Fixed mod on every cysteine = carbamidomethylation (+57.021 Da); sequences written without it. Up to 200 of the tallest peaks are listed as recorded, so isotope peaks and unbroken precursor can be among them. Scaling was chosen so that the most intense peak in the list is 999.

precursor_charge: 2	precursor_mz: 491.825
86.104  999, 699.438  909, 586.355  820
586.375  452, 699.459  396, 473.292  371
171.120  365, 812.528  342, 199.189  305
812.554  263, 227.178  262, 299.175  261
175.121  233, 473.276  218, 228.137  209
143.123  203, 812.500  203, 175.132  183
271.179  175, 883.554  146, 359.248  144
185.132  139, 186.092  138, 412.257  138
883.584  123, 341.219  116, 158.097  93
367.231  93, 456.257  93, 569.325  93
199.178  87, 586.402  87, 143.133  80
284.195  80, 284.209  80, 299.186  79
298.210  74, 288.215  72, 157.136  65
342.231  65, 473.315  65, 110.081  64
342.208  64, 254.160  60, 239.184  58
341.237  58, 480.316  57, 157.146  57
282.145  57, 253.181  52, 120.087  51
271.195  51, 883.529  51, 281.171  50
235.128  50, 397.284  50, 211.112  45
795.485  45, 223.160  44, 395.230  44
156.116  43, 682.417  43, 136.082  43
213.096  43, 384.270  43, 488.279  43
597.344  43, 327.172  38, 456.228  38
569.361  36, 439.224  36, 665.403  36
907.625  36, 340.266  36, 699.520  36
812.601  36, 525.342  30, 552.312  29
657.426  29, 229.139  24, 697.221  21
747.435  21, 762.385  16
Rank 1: VAILINALR (99%)
Mods: none | Formula: C45H83N13O11 | Calculated monoisotopic mass: 981.6335 Da | Matched intensity: 34% | Protein: Septum site-determining protein MinD (minD, O25098) | Residues: 102-110 | Species: Helicobacter pylori | Order not fixed by the main ion series: A7-L8
Fragment matches: y1 = 175.121; y3 = 359.248; y4 = 473.276; y5 = 586.375; y6 = 699.459; y7 = 812.528; y8 = 883.584; b2 = 171.120; b3 = 284.195; b4 = 397.284; y1-NH3 = 158.097; y2-NH3 = 271.179; y3-H2O = 341.237; y3-NH3 = 342.208; y4-NH3 = 456.257; y5-NH3 = 569.361; y6-NH3 = 682.417; a2 = 143.123; internal AIL = 298.210; internal INA = 299.175; internal ILI = 340.266; internal LIN = 341.219; internal LINA = 412.257

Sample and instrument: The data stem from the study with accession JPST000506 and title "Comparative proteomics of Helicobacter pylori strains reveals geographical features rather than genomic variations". Conditions of this sample: organism: Helicobacter pylori. Proteins were proteolysed with trypsin.